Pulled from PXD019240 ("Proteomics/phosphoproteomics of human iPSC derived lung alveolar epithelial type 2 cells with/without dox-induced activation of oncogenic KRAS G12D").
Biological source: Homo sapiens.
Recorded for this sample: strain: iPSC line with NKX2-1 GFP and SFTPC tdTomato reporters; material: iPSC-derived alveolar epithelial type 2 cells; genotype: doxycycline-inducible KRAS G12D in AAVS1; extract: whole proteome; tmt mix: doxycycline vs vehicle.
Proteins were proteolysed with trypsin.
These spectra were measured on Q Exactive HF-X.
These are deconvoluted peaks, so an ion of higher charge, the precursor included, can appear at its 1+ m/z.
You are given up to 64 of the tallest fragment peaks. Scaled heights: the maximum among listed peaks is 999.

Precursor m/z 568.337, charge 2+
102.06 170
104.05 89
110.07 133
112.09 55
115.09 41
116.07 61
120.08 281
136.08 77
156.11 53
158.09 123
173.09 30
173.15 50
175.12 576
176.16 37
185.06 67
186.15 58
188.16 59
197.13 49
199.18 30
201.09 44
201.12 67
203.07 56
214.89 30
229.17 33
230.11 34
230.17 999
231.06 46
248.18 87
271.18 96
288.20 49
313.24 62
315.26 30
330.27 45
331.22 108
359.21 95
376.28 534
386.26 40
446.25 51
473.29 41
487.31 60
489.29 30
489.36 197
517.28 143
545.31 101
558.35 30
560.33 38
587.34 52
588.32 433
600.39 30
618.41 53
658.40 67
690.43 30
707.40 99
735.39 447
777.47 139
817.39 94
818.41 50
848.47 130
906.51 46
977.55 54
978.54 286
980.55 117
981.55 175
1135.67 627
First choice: (tmt)-ESAAFLLR
Assignment confidence: near certain
Calculated mass: 1134.6600 Da; Matched intensity: 59%; Backbone bonds with an ion: 7 of 7; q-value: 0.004; Precursor neutral mass: 1134.659 Da
Peak identities:
- 175.12: y1
- 288.20: y2
- 690.43: y6
- 777.47: y7
- 359.21: b1
- 446.25: b2
- 517.28: b3
- 588.32: b4
- 735.39: b5
- 848.47: b6
- 158.09: y1-NH3
- 271.18: y2-NH3
- 331.22: a1
- 489.29: a3
- 560.33: a4
- 707.40: a5
- 1135.67: precursor
- 230.11: internal-SAA
- 102.06: Imm-E
- 112.09: Imm-R-NH3
- 120.08: Imm-F
- 230.17: whole tag